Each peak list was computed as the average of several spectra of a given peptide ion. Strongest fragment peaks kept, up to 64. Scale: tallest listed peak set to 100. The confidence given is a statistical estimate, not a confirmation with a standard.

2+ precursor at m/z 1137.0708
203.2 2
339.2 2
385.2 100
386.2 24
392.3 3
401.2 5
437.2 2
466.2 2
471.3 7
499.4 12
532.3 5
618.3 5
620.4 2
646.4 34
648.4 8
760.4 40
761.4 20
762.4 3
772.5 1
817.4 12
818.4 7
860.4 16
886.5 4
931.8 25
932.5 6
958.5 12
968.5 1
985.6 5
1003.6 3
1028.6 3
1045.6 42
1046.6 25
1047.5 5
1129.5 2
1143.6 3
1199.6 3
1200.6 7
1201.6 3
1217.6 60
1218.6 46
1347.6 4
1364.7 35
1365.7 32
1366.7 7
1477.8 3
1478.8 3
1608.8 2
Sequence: QALVPGVMIFGDSVVDAGNNNR (prob. 0.90)
Monoisotopic mass: 2272.1270 Da
Share of listed intensity explained: 73%
Cleavages seen: 8 of 21
Order not shown by the fragments: Q1-V4, P5-V7, G11-D12, D16-R22
Explained peaks:
  760.4 y7
  958.5 y9
  1045.6 y10
  1217.6 y12
  1364.7 y13
  1477.8 y14
  1608.8 y15
  931.8 y18^2+
  385.2 y3-H2O
  499.4 y4-H2O
  1143.6 y11-NH3
  1199.6 y12-H2O
  1347.6 y13-NH3
  648.4 b7-NH3
  761.4 y7 iso1
  1046.6 y10 iso1
  1218.6 y12 iso1
  1365.7 y13 iso1
  1478.8 y14 iso1

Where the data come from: Organism of origin: Zea mays. MS/MS fragmentation: HCD. Fragment m/z values are accurate only to about 0.5.